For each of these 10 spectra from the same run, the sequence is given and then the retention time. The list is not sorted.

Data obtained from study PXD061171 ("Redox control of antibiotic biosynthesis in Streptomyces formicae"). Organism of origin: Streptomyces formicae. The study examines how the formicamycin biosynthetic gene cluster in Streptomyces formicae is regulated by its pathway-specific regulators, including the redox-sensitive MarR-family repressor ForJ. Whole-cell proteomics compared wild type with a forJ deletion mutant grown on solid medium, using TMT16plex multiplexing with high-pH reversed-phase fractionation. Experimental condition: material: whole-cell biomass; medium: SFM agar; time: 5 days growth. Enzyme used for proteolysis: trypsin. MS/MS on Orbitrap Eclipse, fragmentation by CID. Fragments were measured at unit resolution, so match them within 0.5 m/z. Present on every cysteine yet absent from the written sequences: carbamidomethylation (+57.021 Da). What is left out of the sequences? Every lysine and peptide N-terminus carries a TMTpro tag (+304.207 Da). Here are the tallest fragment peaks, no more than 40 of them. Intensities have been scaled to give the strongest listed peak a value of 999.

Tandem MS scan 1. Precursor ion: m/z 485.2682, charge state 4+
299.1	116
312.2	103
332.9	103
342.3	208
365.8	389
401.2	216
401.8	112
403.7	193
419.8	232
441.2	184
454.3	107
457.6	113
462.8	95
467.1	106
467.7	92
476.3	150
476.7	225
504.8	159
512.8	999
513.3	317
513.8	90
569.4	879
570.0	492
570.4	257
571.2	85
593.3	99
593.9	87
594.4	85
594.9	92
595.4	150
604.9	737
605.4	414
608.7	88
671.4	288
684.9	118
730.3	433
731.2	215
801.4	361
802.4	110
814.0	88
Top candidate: KTWLACEEHR
Estimated confidence: secure
Not ruled out: n/a
Fragment matches: 312.2 y2, 441.2 y3, 730.3 y5, 365.8 y5²⁺, 801.4 y6, 401.2 y6²⁺, 419.8 b2²⁺, 512.8 b3²⁺, 569.4 b4²⁺, 604.9 b5²⁺, 684.9 b6²⁺, 814.0 b8²⁺, 731.2 y5 13C, 802.4 y6 13C
Recorded at 54.7 min

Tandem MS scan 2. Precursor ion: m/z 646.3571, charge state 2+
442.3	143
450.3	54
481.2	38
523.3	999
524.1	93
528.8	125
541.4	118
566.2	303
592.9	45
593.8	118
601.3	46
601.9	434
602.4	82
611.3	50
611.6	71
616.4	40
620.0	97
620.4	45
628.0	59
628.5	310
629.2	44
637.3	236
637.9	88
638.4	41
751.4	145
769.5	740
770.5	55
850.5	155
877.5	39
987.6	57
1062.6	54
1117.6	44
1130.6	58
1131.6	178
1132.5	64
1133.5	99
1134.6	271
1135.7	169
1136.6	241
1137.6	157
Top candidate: HVIDGYGAR
Estimated confidence: secure
Not ruled out: n/a
Fragment matches: 523.3 y5, 751.4 y7, 850.5 y8, 442.3 b1, 541.4 b2, 769.5 b4, 1117.6 b8, 620.4 y6-H2O, 637.3 precursor-H2O²⁺, 524.1 y5 13C, 770.5 b4 13C
Recorded at 44.7 min

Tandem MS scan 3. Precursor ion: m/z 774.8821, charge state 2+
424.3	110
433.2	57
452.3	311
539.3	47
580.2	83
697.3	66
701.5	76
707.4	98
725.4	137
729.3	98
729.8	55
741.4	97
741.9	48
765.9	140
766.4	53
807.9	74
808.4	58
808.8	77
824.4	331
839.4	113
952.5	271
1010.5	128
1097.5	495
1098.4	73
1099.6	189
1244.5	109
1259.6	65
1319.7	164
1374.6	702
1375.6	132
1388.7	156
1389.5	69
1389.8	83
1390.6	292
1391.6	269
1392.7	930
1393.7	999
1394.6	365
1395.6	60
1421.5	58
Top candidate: FSWGGIFCDR
Estimated confidence: secure
Not ruled out: n/a
Fragment matches: 824.4 y7, 1010.5 y8, 1097.5 y9, 452.3 b1, 539.3 b2, 725.4 b3, 839.4 b5, 952.5 b6, 1099.6 b7, 1259.6 b8, 1374.6 b9, 433.2 y3-NH3, 580.2 y4-NH3, 707.4 b3-H2O, 424.3 a1, 697.3 a3, 765.9 precursor-H2O²⁺, 1098.4 y9 13C, 1375.6 b9 13C
Recorded at 91.9 min

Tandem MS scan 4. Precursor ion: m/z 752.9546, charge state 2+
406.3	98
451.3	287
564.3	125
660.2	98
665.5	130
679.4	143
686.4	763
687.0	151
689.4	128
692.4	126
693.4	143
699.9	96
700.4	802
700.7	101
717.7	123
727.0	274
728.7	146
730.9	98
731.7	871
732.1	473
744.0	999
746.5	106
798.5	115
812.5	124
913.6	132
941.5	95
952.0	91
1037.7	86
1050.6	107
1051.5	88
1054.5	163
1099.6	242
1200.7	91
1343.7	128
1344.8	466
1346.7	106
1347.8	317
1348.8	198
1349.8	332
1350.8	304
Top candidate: TWTFTLK
Estimated confidence: secure
Not ruled out: n/a
Fragment matches: 451.3 y1, 665.5 y3, 812.5 y4, 913.6 y5, 1099.6 y6, 406.3 b1, 693.4 b3, 941.5 b5, 1054.5 b6, 564.3 y2 or a2, 744.0 precursor-H2O²⁺
Recorded at 85.1 min

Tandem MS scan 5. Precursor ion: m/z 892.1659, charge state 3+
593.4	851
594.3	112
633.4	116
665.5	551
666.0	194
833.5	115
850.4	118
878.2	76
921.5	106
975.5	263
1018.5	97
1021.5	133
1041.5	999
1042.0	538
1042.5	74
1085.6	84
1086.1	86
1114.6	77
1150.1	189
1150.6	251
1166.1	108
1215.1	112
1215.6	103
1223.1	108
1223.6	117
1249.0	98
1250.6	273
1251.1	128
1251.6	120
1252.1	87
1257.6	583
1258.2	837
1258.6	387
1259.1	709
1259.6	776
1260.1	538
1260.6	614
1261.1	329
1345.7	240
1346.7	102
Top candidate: AEQSLGQVLDVVRPVADTFVAR
Estimated confidence: secure
Not ruled out: n/a
Fragment matches: 593.4 y5, 975.5 y9, 665.5 y12²⁺, 921.5 y17²⁺, 1021.5 y19²⁺, 1085.6 y20²⁺, 1150.6 y21²⁺, 633.4 b3, 833.5 b5, 1018.5 b7, 1345.7 b10, 850.4 b13²⁺, 1041.5 b17²⁺, 1166.1 b19²⁺, 1215.1 b20²⁺, 1250.6 b21²⁺, 1114.6 y10-NH3, 594.3 y5 13C, 1346.7 b10 13C
Recorded at 98.3 min

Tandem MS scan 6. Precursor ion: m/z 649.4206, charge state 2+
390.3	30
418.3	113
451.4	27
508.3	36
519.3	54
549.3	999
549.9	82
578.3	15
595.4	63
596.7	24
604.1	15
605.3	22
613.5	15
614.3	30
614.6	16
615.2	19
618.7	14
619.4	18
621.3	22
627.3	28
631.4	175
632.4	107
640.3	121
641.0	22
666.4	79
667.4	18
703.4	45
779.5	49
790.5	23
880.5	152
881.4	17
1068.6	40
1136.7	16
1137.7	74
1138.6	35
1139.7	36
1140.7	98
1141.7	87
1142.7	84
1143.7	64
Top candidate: ITIASGK
Estimated confidence: secure
Not ruled out: n/a
Fragment matches: 451.4 y1, 508.3 y2, 595.4 y3, 666.4 y4, 779.5 y5, 880.5 y6, 418.3 b1, 519.3 b2, 632.4 b3, 703.4 b4, 790.5 b5, 614.3 b3-H2O, 640.3 precursor-H2O²⁺, 667.4 y4 13C, 881.4 y6 13C
Recorded at 62.9 min

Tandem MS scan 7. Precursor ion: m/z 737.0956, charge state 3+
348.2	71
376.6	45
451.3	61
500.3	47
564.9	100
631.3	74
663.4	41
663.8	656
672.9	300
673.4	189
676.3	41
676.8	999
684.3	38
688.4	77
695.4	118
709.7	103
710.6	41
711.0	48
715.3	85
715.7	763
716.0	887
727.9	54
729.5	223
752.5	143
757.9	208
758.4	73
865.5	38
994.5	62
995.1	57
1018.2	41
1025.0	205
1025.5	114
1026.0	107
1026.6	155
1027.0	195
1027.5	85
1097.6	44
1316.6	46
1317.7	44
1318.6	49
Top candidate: KVYESELGPM[+15.9949]K
Estimated confidence: secure
Not ruled out: n/a
Fragment matches: 451.3 y1, 695.4 y3, 348.2 y3²⁺, 752.5 y4, 376.6 y4²⁺, 865.5 y5, 994.5 y6, 500.3 b3²⁺, 564.9 b4²⁺, 672.9 b6²⁺, 729.5 b7²⁺, 757.9 b8²⁺, 727.9 y10-H2O²⁺, 663.8 b6-H2O²⁺, 709.7 a1
Recorded at 59.2 min

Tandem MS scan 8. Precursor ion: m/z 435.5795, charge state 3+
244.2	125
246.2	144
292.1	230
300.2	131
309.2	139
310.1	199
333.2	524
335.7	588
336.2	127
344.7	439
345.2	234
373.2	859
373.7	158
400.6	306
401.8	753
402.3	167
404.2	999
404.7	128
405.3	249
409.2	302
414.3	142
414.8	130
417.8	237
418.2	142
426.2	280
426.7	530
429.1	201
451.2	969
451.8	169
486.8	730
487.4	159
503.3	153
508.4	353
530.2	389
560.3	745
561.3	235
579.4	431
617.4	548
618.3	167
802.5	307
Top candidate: GPASAGGVASAR
Estimated confidence: secure
Not ruled out: n/a
Fragment matches: 246.2 y2, 333.2 y3, 404.2 y4, 503.3 y5, 560.3 y6, 309.2 y7²⁺, 344.7 y8²⁺, 373.2 b6²⁺, 802.5 b7, 401.8 b7²⁺, 451.2 b8²⁺, 486.8 b9²⁺, 414.8 y10-H2O²⁺, 530.2 b3 or b10²⁺, 617.4 y7 or b4, 561.3 y6 13C
Recorded at 39.1 min

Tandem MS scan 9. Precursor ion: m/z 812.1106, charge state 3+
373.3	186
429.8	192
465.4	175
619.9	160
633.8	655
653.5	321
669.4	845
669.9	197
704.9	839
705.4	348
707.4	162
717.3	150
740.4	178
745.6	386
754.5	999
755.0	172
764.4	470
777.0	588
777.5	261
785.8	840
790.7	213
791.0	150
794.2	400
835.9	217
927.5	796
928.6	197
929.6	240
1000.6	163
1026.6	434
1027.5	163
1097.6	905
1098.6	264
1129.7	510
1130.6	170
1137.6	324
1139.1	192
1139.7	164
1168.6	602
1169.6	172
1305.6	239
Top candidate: AVQAALAAEHAAVYGYGVVGGR
Estimated confidence: secure
Not ruled out: n/a
Fragment matches: 707.4 y7, 764.4 y8, 927.5 y9, 1026.6 y10, 1097.6 y11, 1168.6 y12, 1305.6 y13, 653.5 y13²⁺, 373.3 b5²⁺, 429.8 b6²⁺, 929.6 b7, 465.4 b7²⁺, 1000.6 b8, 1129.7 b9, 633.8 b10²⁺, 669.4 b11²⁺, 704.9 b12²⁺, 754.5 b13²⁺, 835.9 b14²⁺, 745.6 b5 or b13-H2O²⁺, 928.6 y9 13C, 1027.5 y10 13C, 1098.6 y11 13C, 1169.6 y12 13C
Recorded at 87.3 min

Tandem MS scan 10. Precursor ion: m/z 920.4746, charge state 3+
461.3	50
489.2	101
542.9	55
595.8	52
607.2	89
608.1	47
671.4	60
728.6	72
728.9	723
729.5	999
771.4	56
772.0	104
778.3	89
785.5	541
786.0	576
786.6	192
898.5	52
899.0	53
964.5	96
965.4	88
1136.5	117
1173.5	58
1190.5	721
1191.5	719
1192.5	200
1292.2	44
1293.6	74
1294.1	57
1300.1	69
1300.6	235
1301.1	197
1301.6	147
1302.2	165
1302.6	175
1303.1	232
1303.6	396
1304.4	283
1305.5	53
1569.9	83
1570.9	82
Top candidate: KIAYEQDIPEWSSDEANR
Estimated confidence: secure
Not ruled out: n/a
Fragment matches: 489.2 y4, 778.3 y7, 964.5 y8, 1190.5 y10, 595.8 y10²⁺, 1303.6 y11, 461.3 b3²⁺, 542.9 b4²⁺, 607.2 b5²⁺, 671.4 b6²⁺, 728.9 b7²⁺, 1569.9 b8, 785.5 b8²⁺, 898.5 b10²⁺, 1136.5 b14²⁺, 1293.6 b17²⁺, 1173.5 y10-NH3, 1304.4 y11 13C, 1570.9 b8 13C
Recorded at 69.8 min